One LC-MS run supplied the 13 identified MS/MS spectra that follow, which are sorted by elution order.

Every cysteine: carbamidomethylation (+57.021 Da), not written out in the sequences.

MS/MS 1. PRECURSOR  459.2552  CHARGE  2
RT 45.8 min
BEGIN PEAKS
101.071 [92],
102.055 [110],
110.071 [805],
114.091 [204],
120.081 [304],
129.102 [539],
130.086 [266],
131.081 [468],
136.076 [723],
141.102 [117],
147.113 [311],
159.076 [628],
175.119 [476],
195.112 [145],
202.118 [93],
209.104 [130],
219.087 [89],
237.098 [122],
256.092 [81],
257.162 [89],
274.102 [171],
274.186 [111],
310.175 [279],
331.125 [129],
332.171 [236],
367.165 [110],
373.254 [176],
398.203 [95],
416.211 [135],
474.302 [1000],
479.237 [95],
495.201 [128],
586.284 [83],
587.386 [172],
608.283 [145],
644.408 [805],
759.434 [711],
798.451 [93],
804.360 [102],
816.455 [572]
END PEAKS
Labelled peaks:
131.081	a2
159.076	b2
175.119	y1
256.092	b3-H2O
257.162	y2-NH3
274.102	b3
274.186	y2
331.125	b4
373.254	y3
474.302	y4
587.386	y5
644.408	y6
759.434	y7
798.451	y8-H2O
816.455	y8
Candidates:
1) TGDGLTVVR: secure
Modifications: none
Elemental formula: C38H68N12O14
Intensity explained: 51%

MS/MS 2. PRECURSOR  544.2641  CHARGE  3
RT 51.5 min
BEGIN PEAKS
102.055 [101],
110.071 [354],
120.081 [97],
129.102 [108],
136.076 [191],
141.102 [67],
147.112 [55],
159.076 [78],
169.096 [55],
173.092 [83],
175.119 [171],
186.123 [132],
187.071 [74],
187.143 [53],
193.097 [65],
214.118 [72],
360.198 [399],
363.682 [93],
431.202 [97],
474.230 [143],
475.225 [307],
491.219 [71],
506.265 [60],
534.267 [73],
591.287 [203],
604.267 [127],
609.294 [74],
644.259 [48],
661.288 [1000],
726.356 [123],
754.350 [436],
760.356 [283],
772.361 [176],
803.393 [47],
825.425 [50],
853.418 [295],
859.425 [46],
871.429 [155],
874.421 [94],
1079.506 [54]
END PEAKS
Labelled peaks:
102.055	a1
110.071	H immonium
136.076	Y immonium
159.076	int(GE-CO)
173.092	a2
175.119	y1
187.071	int(GE)
360.198	y3
475.225	y4
534.267	b5-H2O
591.287	b6-H2O
604.267	y5
609.294	b6
644.259	y6-NH3
661.288	y6
754.350	b7-H2O
760.356	y7
772.361	b7
853.418	b8-H2O
859.425	y8
871.429	b8
1079.506	y10
Candidates:
1) EAITHGYVVGEDGQR: secure
Modifications: none
Elemental formula: C69H107N21O25
Intensity explained: 76%

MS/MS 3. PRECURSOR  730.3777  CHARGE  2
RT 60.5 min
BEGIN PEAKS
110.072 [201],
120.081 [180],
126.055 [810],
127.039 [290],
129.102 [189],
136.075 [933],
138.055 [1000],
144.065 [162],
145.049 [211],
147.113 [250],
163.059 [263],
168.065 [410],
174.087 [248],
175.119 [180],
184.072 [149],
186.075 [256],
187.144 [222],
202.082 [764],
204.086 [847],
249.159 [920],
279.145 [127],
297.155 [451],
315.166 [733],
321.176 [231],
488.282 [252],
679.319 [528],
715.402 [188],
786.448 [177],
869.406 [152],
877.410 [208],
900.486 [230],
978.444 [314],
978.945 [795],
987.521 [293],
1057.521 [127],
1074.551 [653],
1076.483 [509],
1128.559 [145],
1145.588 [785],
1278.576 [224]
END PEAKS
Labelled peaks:
129.102	y1-H2O
147.113	y1
174.087	a2
184.072	b2-H2O
202.082	b2
297.155	b3-H2O
315.166	b3
488.282	y4
715.402	y6
786.448	y7
900.486	y8
987.521	y9
1057.521	y10-NH3
1074.551	y10
1128.559	y11-NH3
1145.588	y11
Candidates:
1) NSIASSNANLNNLK: secure
Modifications: none
Elemental formula: C59H102N20O23
Intensity explained: 36%

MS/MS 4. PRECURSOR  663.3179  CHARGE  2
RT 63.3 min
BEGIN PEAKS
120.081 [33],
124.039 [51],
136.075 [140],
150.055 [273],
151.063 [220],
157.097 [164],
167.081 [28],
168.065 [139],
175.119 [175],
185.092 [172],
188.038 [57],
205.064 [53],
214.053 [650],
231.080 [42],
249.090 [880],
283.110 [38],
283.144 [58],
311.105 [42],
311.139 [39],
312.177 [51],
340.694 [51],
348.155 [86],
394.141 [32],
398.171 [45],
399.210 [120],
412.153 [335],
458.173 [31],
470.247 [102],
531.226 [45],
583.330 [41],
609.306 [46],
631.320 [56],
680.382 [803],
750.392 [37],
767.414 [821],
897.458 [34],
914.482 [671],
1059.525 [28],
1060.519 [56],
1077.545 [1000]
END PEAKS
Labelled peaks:
120.081	F immonium
136.075	Y immonium
175.119	y1
185.092	b2-CH4SO
231.080	b2-H2O
249.090	b2
283.110	int(M(ox)Y-CO)
283.144	int(YF-CO)
311.105	int(M(ox)Y)
311.139	int(YF)
312.177	y2
340.694	y6++
348.155	b3-CH4SO
394.141	b3-H2O
398.171	int(YFS)
399.210	y3
412.153	b3
458.173	int(M(ox)YF)
470.247	y4
583.330	y5
631.320	parent-CH4SO++
680.382	y6
750.392	y7-NH3
767.414	y7
897.458	y8-NH3
914.482	y8
1060.519	y9-NH3
1077.545	y9
Candidates:
1) TM(ox)YFSPLASHR: secure
Modifications: oxidation on M2
Elemental formula: C59H88N16O17S
Intensity explained: 77%

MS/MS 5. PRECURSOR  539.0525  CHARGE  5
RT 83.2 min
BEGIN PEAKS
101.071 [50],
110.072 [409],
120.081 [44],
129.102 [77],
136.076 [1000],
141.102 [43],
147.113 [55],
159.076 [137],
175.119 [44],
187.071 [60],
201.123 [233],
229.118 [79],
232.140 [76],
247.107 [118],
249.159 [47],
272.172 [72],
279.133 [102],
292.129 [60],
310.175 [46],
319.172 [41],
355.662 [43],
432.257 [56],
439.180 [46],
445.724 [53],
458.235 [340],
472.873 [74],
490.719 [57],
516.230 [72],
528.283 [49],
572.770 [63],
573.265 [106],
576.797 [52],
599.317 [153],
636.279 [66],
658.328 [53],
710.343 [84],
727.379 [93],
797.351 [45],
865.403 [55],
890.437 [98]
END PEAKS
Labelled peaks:
101.071	a1
110.072	H immonium
136.076	Y immonium
159.076	int(EG-CO)
175.119	y1
187.071	int(EG)
232.140	y2
292.129	b2
355.662	y6++
458.235	y4
516.230	y9++
572.770	y10++
573.265	y5
797.351	y7
Candidates:
1) QYYGSYHGNLHNIIAYSHDPEGR: probable
Modifications: none
Elemental formula: C120H167N35O37
Intensity explained: 56%

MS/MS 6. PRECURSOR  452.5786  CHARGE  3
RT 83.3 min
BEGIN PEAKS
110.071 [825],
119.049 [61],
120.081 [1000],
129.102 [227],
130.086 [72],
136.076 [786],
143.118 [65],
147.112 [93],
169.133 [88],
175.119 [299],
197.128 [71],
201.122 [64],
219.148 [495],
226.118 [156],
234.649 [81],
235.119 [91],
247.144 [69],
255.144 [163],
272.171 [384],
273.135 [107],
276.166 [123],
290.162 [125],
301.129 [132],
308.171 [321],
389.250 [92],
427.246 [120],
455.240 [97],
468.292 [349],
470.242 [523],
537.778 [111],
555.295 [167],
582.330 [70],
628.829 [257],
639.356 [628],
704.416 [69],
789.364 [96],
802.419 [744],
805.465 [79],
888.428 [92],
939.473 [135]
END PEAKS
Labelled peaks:
110.071	H immonium
120.081	F immonium
136.076	Y immonium
169.133	int(PV-CO)
175.119	y1
197.128	int(PV)
219.148	a2
234.649	y4++
247.144	b2
255.144	y2-NH3
272.171	y2
273.135	int(HY-CO)
301.129	int(HY)
308.171	int(GLH)
455.240	int(FGLH)
468.292	y4
470.242	y8++
555.295	y10++
582.330	y5
628.829	y11++
639.356	y6
802.419	y7
888.428	b8
939.473	y8
Candidates:
1) VFGLHYGNPVPR: secure
Modifications: none
Elemental formula: C64H94N18O15
Intensity explained: 83%

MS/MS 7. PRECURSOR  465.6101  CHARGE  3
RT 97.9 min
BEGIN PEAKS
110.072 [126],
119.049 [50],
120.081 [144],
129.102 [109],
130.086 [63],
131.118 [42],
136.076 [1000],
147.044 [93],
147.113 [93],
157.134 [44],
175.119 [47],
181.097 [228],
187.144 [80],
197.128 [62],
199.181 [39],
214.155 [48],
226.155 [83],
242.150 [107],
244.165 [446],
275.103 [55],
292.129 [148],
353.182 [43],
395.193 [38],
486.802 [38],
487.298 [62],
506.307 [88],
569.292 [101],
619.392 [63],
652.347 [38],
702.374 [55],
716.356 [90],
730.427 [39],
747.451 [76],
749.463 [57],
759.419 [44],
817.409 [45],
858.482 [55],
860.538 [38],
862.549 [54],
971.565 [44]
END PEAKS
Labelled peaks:
110.072	H immonium
129.102	y1-H2O
130.086	y1-NH3
136.076	Y immonium
147.113	y1
214.155	int(QI-CO)
226.155	y2-H2O
242.150	int(QI)
244.165	y2
275.103	b2-NH3
292.129	b2
487.298	y9-NH3++
749.463	y7
862.549	y8
Candidates:
1) YQIQLGHVVIPK: probable
Modifications: none
Elemental formula: C66H107N17O16
Intensity explained: 59%

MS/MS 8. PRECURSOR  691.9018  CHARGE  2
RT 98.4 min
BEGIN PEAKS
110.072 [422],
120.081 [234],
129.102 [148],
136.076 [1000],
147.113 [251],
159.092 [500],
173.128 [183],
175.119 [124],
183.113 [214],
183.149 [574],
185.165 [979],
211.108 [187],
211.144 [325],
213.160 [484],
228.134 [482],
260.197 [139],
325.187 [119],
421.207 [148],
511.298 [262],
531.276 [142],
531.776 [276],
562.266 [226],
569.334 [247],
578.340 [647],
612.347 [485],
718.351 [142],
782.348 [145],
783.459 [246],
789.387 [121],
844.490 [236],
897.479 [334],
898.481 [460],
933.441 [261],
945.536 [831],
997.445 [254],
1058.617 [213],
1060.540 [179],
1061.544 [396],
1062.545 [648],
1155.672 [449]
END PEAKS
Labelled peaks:
129.102	y1-H2O
147.113	y1
211.108	b2-NH3
228.134	b2
260.197	y2
325.187	b3
569.334	y10-H2O++
578.340	y10++
844.490	y7
945.536	y8
1058.617	y9
1155.672	y10
Candidates:
1) LNPLTNTQQLIK: secure
Modifications: none
Elemental formula: C61H107N17O19
Intensity explained: 29%

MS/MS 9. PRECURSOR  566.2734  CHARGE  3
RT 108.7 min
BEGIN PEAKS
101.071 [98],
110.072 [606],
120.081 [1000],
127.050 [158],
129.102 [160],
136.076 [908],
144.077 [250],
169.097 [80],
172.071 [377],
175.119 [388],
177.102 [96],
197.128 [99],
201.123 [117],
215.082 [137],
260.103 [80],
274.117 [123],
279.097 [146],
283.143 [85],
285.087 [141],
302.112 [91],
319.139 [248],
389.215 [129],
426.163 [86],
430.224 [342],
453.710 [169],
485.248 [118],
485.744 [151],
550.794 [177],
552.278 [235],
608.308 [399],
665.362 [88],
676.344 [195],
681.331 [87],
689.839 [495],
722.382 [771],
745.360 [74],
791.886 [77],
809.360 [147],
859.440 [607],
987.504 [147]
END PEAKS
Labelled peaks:
101.071	Q immonium
110.072	H immonium
120.081	F immonium
136.076	Y immonium
144.077	a2
172.071	b2
175.119	y1
279.097	int(YD)
302.112	b3-NH3
319.139	b3
389.215	y3
426.163	int(FYD)
430.224	y7++
485.248	y8-H2O++
485.744	y8-NH3++
550.794	y9++
552.278	y4
608.308	y10++
665.362	y5
681.331	y11-NH3++
689.839	y11++
722.382	y6
791.886	y13++
859.440	y7
987.504	y8
Candidates:
1) NGFYDLQHGLYVDR: secure
Modifications: none
Elemental formula: C77H109N21O23
Intensity explained: 81%

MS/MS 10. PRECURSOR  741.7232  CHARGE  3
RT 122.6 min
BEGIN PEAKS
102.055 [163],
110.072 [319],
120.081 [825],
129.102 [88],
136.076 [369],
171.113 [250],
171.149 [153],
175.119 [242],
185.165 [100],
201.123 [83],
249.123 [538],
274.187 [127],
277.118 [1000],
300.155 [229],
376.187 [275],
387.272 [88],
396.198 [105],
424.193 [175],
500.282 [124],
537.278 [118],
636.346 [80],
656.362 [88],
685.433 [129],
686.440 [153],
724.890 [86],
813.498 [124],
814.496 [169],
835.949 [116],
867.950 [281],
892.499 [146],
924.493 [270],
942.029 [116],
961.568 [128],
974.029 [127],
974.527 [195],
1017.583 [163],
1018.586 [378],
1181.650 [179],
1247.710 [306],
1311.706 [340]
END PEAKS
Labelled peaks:
102.055	E immonium
110.072	H immonium
120.081	F immonium
175.119	y1
249.123	a2
277.118	b2
376.187	b3
500.282	y4
656.362	y11++
724.890	y12++
835.949	y16-CH4SO++
867.950	y16++
892.499	y17-CH4SO++
924.493	y17++
942.029	y18-CH4SO++
974.029	y18++
974.527	y18++ isotope
1247.710	y11-CH4SO
1311.706	y11
Candidates:
1) FEVLGSAAHPLVQM(ox)LNPVER: probable
Modifications: oxidation on M14
Elemental formula: C99H159N27O29S
Intensity explained: 62%
Likely also present: LGEYGFQNALIVR (2+, m/z 740.40): b2 171.113, y2 274.187, b3 300.155, y3 387.272, y6 685.433, y7 813.498, y9 1017.583

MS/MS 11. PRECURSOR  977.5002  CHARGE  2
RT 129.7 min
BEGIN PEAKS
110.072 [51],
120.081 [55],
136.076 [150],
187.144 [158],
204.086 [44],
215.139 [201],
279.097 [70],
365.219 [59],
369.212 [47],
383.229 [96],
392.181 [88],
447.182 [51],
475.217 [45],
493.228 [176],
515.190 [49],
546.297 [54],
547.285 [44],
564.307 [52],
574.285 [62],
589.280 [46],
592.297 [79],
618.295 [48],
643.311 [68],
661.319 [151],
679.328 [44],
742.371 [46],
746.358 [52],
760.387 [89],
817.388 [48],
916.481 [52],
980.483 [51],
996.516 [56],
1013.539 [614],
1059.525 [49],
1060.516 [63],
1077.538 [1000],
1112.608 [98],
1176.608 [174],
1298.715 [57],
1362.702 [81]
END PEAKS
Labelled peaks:
136.076	Y immonium
187.144	a2
215.139	b2
279.097	int(YD)
383.229	int(SVVP)
392.181	int(LYD)
475.217	b4-H2O
493.228	b4
574.285	b5-H2O
592.297	b5
618.295	int(PPYM(ox)I)
661.319	b6-H2O
679.328	b6
760.387	b7-H2O
916.481	y8-CH4SO
980.483	y8
1013.539	y9-CH4SO
1060.516	y9-NH3
1077.538	y9
1112.608	y10-CH4SO
1176.608	y10
1298.715	y12-CH4SO
1362.702	y12
Candidates:
1) TLYDVSVVPPYM(ox)IQANK: probable
Modifications: oxidation on M12
Elemental formula: C89H140N20O27S
Intensity explained: 81%

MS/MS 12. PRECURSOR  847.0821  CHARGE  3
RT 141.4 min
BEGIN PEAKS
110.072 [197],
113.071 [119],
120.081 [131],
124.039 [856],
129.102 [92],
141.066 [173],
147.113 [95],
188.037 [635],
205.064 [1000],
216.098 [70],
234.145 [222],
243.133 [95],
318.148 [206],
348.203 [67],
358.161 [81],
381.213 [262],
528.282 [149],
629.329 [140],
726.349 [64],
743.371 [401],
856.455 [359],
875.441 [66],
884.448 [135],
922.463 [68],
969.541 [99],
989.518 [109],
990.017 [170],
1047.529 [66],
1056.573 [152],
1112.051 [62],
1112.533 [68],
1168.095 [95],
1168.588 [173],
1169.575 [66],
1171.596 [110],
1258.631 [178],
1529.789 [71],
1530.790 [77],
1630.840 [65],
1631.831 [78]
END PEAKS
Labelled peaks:
110.072	H immonium
120.081	F immonium
129.102	y1-H2O
141.066	b2-CH4SO
147.113	y1
205.064	b2
216.098	int(NT)
234.145	y2
243.133	int(LE)
318.148	b3
348.203	int(PIH)
358.161	int(LED)
381.213	y3
528.282	y4
629.329	y5
726.349	y6-NH3
743.371	y6
856.455	y7
875.441	y16-H2O++
884.448	y16++
969.541	y8
989.518	y18++
990.017	y18++ isotope
1056.573	y9
1168.095	y21++
1168.588	y21++ isotope
1171.596	y10
1258.631	y11
1529.789	y14
1530.790	y14 isotope
1630.840	y15
1631.831	y15 isotope
Candidates:
1) GM(ox)LEDPIHTGTLSDSLINTFFSK: secure
Modifications: oxidation on M2
Elemental formula: C112H175N27O38S
Intensity explained: 74%

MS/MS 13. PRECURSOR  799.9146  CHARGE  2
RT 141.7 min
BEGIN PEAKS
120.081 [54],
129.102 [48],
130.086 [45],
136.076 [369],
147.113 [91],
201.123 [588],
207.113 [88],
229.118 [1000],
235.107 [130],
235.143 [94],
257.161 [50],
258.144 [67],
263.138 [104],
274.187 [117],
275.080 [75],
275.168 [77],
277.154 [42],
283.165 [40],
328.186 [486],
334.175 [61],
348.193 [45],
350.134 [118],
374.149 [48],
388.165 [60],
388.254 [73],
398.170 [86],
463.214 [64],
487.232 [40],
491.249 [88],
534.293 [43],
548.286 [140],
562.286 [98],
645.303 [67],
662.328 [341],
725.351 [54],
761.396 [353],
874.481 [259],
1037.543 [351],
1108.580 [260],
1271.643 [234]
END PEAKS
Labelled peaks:
129.102	y1-H2O
130.086	y1-NH3
136.076	Y immonium
147.113	y1
201.123	a2
207.113	int(YA-CO)
229.118	b2
235.107	int(YA)
235.143	int(VY-CO)
257.161	y2-H2O
258.144	y2-NH3
263.138	int(VY)
275.080	int(NC)
275.168	y2
277.154	int(YL)
328.186	b3
334.175	int(VYA)
348.193	int(AYL)
374.149	int(VNC)
388.165	int(NCL)
388.254	y3
398.170	int(YAY)
487.232	int(LVNC)
491.249	b4
534.293	a5
548.286	y4
562.286	b5
645.303	y5-NH3
662.328	y5
725.351	b6
761.396	y6
874.481	y7
1037.543	y8
1108.580	y9
1271.643	y10
Candidates:
1) DLVYAYLVNCLQK: secure
Modifications: only the fixed ones
Elemental formula: C73H115N17O21S
Intensity explained: 94%

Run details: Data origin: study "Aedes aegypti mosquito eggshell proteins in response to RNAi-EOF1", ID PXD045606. Sampled organism(s): Aedes aegypti aegypti. Aedes aegypti females were injected with dsRNA against eggshell organizing factor 1 (EOF1) or a firefly luciferase control, then blood fed. Eggshells from mature follicles were isolated and their proteins compared by proteomics to find proteins changed by EOF1 knockdown. Sample details: material: eggshell from mature ovarian follicles; extract: 6 M guanidine hydrochloride extraction, gel band; time: 4 days after blood meal. Cleavage enzyme: trypsin. Instrument for these spectra: Q Exactive Plus.